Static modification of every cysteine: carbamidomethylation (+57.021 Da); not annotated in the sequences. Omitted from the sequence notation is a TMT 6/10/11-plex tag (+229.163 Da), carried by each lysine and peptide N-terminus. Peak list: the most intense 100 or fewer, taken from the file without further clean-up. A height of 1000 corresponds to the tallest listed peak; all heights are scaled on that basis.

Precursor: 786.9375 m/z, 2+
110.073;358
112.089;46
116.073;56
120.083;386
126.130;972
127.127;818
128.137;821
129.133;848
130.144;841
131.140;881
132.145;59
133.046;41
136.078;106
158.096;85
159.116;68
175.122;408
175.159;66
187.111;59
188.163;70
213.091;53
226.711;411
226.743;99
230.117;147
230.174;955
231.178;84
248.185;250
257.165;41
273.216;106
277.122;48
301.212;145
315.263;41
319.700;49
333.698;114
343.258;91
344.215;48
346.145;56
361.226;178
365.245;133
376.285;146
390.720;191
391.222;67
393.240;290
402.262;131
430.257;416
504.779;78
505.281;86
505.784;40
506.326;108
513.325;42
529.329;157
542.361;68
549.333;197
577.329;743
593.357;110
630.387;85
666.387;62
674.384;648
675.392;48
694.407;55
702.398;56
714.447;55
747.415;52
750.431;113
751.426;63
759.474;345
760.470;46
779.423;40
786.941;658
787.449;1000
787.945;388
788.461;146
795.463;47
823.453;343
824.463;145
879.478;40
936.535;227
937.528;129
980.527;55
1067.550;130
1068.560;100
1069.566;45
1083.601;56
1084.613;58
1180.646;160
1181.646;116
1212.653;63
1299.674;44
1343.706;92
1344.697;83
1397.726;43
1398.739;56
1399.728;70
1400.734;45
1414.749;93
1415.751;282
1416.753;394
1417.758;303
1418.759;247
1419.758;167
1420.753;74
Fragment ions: 175.122 [y1]; 361.226 [y3]; 750.431 [y6]; 879.478 [y7]; 980.527 [y8]; 1067.550 [y9]; 1180.646 [y10]; 393.240 [b1]; 506.326 [b2]; 593.357 [b3]; 694.407 [b4]; 823.453 [b5]; 936.535 [b6]; 1083.601 [b7]; 1212.653 [b8]; 1299.674 [b9]; 1398.739 [b10]; 158.096 [y1-NH3]; 257.165 [y2-NH3]; 365.245 [a1]; 795.463 [a5]; 786.941 [p^2]; 112.089 [immonium R-NH3]; 120.083 [immonium F]; 136.078 [immonium Y]; 230.174 [intact tag]; 126.130 [reporter]; 127.127 [reporter]; 128.137 [reporter]; 129.133 [reporter]; 130.144 [reporter]; 131.140 [reporter]; 132.145 [reporter iso1]; 231.178 [intact tag iso1]; 751.426 [y6 iso1]; 787.449 [p^2 iso1]; 787.945 [p^2 iso2]; 824.463 [b5 iso1]; 937.528 [b6 iso1]; 1068.560 [y9 iso1]; 1069.566 [y9 iso2]; 1084.613 [b7 iso1]; 1181.646 [y10 iso1]; 1399.728 [b10 iso1]; 1400.734 [b10 iso2]
Putative peptide: YLSTELFESVR
ID confidence: 99%
Next best: -
Precursor error: +13.1 ppm; Matched intensity: 60%; Bonds covered: 10 of 10; Neutral mass: 1571.860 Da; Residues the ladder does not order: none

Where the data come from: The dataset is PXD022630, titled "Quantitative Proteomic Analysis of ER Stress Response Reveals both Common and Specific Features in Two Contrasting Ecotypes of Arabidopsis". The biological source of the sample is Arabidopsis thaliana. Sample details: material: whole seedlings. Protease for the digest: trypsin. Acquisition details: instrument Q Exactive, fragmentation HCD.